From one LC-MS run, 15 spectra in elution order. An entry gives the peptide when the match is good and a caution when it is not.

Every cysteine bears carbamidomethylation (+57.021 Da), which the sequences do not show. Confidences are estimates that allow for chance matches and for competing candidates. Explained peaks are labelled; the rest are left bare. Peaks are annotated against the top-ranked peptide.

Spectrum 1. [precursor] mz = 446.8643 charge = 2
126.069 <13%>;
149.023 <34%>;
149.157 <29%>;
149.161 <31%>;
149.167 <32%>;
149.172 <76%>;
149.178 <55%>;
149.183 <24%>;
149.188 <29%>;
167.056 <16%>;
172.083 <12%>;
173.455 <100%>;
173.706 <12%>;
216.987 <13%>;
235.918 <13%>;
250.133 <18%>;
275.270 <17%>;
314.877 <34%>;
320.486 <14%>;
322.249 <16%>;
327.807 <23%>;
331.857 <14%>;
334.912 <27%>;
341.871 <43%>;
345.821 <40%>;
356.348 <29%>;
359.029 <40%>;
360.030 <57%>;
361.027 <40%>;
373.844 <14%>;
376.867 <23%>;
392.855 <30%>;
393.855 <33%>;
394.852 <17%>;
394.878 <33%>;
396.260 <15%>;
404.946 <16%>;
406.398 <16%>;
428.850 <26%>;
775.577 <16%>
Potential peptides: none found

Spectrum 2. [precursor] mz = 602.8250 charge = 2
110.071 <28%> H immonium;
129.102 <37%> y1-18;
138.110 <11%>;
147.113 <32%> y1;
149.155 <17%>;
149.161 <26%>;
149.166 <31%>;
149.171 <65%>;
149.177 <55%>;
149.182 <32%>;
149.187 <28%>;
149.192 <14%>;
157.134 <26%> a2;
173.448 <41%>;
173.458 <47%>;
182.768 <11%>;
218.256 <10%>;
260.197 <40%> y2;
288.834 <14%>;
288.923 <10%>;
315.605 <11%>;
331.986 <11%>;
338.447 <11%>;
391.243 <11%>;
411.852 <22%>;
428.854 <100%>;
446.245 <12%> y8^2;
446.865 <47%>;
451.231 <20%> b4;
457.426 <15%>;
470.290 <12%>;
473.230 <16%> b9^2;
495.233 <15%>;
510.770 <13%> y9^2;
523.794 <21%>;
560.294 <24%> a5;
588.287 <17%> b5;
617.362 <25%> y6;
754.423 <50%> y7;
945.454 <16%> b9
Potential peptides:
#1 ALEHHGKGDLK [strong]
Mass error: -0.5 ppm

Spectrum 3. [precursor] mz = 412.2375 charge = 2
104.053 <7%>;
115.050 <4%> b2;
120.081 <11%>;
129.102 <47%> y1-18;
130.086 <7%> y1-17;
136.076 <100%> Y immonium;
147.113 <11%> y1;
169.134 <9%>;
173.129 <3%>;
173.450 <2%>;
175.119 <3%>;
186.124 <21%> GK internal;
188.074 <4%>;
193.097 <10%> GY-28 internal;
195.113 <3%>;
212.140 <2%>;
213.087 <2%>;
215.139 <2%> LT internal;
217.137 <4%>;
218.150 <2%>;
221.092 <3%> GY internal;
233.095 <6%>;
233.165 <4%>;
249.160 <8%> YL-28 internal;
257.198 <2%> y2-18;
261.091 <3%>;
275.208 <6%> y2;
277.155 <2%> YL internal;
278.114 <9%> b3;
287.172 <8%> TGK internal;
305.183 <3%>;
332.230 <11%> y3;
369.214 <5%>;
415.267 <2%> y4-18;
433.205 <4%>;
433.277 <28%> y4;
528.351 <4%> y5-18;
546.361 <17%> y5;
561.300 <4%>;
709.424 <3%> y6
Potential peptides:
#1 GGYLTGKK [very strong]
Mass error: +0.6 ppm

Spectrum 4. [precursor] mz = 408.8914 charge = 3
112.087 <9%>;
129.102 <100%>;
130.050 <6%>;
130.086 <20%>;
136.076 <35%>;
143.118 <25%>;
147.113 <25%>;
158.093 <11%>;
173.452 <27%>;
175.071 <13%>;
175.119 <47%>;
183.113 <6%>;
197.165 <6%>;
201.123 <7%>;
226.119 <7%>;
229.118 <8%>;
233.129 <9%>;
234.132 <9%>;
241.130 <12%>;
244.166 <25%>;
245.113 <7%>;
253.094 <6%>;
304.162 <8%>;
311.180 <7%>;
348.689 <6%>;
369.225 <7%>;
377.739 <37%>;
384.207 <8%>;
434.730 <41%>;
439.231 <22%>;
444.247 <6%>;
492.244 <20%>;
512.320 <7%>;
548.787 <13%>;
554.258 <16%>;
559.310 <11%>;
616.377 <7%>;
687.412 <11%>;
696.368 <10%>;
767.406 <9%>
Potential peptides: unidentified

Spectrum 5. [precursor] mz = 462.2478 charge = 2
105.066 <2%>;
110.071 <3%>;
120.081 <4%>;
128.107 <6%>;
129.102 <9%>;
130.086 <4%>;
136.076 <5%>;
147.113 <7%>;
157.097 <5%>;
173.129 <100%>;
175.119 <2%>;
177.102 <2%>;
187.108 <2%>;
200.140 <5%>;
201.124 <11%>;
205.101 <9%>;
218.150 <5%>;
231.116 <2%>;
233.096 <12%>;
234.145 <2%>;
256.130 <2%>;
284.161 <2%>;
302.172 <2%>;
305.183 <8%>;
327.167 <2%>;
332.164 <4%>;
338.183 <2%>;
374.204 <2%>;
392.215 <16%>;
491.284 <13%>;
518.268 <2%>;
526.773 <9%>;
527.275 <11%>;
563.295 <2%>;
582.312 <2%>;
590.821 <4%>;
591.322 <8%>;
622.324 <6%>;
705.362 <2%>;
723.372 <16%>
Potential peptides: no confident match

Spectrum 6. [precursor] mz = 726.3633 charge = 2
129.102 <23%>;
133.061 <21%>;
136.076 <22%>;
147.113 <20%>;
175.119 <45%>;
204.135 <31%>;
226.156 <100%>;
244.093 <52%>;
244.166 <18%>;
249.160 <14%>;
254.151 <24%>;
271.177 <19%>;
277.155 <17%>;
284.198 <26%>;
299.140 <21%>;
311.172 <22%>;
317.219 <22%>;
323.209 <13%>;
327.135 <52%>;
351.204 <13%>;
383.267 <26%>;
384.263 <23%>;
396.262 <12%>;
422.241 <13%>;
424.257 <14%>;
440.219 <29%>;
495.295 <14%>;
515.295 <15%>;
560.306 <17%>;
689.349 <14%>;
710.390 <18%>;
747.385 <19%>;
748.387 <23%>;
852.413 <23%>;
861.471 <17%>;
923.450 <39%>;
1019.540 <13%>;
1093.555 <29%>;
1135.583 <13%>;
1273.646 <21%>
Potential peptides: no confident match

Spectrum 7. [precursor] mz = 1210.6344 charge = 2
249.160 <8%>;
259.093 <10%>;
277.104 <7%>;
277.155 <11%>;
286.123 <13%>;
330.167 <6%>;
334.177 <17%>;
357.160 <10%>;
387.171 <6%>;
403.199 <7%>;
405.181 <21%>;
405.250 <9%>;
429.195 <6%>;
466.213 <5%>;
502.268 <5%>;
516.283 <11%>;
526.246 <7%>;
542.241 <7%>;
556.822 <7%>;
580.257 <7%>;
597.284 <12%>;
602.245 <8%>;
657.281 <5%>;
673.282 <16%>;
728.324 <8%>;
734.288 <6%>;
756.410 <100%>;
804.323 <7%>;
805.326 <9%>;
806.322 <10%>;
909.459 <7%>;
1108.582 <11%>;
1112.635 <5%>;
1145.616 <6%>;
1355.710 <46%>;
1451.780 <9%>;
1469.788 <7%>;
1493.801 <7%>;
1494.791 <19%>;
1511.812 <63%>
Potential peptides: no peptide assigned

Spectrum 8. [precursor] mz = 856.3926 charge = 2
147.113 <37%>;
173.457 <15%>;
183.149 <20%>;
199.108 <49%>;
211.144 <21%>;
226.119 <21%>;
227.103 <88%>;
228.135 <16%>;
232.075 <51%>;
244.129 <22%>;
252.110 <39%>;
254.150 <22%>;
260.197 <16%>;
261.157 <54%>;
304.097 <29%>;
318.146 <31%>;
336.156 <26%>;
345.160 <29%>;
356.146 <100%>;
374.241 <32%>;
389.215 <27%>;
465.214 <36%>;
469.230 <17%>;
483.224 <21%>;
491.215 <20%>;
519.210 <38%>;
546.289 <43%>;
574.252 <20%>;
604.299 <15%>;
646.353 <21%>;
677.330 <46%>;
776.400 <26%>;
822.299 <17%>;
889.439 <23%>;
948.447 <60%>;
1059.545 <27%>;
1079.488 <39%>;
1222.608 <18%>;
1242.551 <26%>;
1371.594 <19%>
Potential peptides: not identified
A peptide near this m/z would explain some peaks: IPEEYMGDVMGDLNK, charge 2, m/z 855.89; its peaks: y1 147.113, b2 211.144, y2 261.157, y3 374.241, b4 469.230, y5 546.289, y6 677.330, y7 776.400, y9 948.447, y10 1079.488, y11 1242.551, y12 1371.594

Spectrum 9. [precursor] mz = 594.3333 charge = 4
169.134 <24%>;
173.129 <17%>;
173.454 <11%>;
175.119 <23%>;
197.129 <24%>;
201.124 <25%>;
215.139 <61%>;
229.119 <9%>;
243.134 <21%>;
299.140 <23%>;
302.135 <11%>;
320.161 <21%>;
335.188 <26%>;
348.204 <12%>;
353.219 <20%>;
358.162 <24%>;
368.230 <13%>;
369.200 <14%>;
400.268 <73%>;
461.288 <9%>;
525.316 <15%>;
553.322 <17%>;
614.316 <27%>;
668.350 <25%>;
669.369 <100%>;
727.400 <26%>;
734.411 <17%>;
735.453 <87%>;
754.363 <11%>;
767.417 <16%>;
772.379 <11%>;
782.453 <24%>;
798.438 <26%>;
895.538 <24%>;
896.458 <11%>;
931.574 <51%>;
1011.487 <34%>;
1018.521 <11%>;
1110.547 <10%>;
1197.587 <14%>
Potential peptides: no reliable match
A peptide near this m/z would explain some peaks: LEDIAETILLPGDPKR, charge 3, m/z 594.00; its peaks: y1 175.119, b2 243.134, b3 358.162, y3 400.268, y6 669.369, y7 782.453, y8 895.538

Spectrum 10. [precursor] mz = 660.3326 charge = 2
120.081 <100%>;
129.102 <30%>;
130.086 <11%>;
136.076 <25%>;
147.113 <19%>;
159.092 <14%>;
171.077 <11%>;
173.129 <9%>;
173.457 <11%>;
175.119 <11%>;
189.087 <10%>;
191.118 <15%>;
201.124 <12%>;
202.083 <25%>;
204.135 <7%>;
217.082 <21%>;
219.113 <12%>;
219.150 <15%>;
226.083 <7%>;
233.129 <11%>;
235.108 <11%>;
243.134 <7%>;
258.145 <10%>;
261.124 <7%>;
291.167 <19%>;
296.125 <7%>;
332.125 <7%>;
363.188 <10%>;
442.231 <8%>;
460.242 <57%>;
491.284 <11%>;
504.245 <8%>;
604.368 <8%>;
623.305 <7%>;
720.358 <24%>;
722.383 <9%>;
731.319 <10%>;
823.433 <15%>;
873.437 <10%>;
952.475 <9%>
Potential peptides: unassigned

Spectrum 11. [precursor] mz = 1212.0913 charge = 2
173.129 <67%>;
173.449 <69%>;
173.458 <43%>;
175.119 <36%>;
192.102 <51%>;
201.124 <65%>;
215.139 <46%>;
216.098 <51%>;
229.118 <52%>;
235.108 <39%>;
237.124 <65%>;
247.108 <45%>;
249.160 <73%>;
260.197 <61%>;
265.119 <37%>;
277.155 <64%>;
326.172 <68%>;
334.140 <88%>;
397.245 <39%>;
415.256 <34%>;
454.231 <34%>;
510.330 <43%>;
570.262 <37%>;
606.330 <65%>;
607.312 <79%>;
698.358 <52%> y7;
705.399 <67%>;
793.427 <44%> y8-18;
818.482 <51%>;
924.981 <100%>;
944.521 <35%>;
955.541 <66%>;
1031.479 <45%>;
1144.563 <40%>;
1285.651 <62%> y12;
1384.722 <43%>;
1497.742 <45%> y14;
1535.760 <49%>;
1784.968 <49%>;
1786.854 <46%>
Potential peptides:
#1 ATNPLDQWPDPDVYIHAASGQK [weak]

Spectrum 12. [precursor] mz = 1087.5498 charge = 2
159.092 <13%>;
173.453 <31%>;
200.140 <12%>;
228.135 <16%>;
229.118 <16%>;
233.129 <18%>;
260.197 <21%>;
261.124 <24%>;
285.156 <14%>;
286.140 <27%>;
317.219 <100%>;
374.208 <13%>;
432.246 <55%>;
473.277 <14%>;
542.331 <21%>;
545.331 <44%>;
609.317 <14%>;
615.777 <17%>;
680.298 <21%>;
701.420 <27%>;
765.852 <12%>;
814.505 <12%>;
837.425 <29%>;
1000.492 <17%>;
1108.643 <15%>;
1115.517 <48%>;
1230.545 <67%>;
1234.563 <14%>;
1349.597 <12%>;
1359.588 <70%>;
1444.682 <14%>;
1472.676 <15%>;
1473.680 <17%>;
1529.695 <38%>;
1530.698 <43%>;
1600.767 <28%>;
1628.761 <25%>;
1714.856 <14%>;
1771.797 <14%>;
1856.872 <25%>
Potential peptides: no reliable match
A peptide near this m/z would explain some peaks: TGFFREVYDDEIGVIDGIK, charge 2, m/z 1087.05; its peaks: y2 260.197, y3 317.219, y4 432.246, y5 545.331, b5 609.317, y7 701.420, y8 814.505, b7 837.425, b8 1000.492, b9 1115.517, b10 1230.545, b11 1359.588, b12 1472.676, b13 1529.695, b14 1628.761, b16 1856.872

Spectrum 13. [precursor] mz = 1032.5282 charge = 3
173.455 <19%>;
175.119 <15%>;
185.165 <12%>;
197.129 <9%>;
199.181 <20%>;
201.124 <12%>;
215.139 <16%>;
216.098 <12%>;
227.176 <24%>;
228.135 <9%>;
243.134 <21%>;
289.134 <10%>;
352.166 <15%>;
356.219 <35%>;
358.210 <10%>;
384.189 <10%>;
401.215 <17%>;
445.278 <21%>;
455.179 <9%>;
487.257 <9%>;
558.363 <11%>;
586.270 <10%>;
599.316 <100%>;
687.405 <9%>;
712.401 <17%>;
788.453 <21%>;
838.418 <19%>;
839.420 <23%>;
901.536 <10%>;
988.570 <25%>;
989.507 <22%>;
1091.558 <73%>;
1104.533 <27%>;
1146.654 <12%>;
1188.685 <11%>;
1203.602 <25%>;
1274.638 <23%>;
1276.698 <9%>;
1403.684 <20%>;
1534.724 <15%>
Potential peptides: no peptide assigned

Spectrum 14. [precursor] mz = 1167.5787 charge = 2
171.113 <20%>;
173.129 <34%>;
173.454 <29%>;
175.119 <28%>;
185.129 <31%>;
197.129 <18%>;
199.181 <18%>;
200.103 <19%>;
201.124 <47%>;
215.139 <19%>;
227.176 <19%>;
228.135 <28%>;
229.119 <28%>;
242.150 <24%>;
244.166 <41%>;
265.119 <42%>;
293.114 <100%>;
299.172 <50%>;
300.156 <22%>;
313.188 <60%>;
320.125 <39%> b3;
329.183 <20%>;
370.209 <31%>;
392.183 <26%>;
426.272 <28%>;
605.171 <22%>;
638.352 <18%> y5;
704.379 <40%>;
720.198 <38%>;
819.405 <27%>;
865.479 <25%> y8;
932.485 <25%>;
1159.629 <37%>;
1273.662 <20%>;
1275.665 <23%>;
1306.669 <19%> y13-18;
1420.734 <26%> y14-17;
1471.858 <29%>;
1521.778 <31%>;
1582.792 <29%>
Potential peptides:
#1 FGDIAMFDIGATMVGGIVQTYK [weak]

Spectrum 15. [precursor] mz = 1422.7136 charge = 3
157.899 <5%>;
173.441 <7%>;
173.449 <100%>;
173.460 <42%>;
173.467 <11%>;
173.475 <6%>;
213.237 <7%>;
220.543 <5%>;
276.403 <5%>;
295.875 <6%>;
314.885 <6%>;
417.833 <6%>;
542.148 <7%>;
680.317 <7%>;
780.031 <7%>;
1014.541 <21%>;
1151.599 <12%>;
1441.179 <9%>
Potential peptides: no confident match

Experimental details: The sample under study is from Fusobacterium nucleatum subsp. nucleatum ATCC 23726. The sample: strain: ATCC 23726; material: cells; genome: NZ_CP028109.1. Proteolysis was carried out with trypsin. MS/MS on Orbitrap Fusion, fragmentation by HCD.